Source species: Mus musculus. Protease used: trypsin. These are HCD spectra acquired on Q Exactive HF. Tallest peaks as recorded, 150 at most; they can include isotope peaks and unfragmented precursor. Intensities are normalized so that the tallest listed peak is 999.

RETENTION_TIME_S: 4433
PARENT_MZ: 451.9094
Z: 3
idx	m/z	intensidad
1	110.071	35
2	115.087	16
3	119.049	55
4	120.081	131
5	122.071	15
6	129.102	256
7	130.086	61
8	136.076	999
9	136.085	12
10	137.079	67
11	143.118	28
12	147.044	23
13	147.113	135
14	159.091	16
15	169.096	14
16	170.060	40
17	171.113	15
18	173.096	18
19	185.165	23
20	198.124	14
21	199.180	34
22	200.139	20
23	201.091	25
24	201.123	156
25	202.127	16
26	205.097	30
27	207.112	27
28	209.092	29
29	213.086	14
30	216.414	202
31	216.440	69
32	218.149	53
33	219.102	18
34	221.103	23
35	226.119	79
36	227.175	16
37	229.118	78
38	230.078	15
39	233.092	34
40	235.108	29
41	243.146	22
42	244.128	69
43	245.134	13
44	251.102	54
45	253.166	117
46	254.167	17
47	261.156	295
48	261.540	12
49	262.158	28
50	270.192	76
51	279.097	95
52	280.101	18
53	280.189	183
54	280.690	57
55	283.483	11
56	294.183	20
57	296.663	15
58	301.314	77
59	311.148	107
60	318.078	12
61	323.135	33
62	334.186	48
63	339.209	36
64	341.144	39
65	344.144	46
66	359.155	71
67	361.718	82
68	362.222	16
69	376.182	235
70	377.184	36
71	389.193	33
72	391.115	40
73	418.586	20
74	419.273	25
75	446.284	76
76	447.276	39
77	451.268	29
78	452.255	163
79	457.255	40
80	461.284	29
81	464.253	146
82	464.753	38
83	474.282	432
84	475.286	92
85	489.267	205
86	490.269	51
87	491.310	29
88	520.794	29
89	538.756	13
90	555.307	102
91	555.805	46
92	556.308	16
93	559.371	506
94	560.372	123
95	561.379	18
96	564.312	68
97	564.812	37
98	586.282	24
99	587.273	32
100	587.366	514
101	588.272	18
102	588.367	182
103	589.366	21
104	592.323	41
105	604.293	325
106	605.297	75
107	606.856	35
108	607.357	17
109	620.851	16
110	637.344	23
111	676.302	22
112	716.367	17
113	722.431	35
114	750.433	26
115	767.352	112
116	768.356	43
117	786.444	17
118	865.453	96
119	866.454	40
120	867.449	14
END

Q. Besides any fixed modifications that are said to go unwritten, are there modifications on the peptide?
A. Negative.

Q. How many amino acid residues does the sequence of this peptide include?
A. The peptide has 11 residues.

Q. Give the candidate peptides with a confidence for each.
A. LRFGIYDIDNK
ID confidence: 0.99
Close rivals: n/a

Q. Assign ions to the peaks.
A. 136.08 -> imm Y; 587.37 -> b5; 559.37 -> a5; 474.28 -> b4; 604.29 -> y5; 261.16 -> y2; 129.10 -> y1-H2O; 376.18 -> y3; 489.27 -> y4; 588.37 -> b5 iso1; 201.12 -> int DI-CO; 147.11 -> y1; 120.08 -> imm F; 560.37 -> a5 iso1; 253.17 -> b2-NH3; 767.35 -> y6; 865.45 -> b7; 279.10 -> int YD; 475.29 -> b4 iso1; 229.12 -> int DI; 446.28 -> a4; 270.19 -> b2; 605.30 -> y5 iso1; 359.16 -> y3-NH3; 244.13 -> y2-NH3; 137.08 -> imm Y iso1; 130.09 -> y1-NH3; 251.10 -> int YD-CO; 490.27 -> y4 iso1; 344.14 -> int DID; 768.36 -> y6 iso1; 457.26 -> b4-NH3; 866.45 -> b7 iso1; 377.18 -> y3 iso1; 722.43 -> a6; 205.10 -> int FG; 143.12 -> int GI-CO; 262.16 -> y2 iso1; 750.43 -> b6; 586.28 -> y5-H2O; 243.15 -> y2-H2O; 589.37 -> b5 iso2; 294.18 -> b5^2+; 280.10 -> int YD iso1; 561.38 -> a5 iso2; 254.17 -> b2-NH3 iso1; 202.13 -> int DI-CO iso1; 230.08 -> int DN; 171.11 -> int GI; 245.13 -> y2-NH3 iso1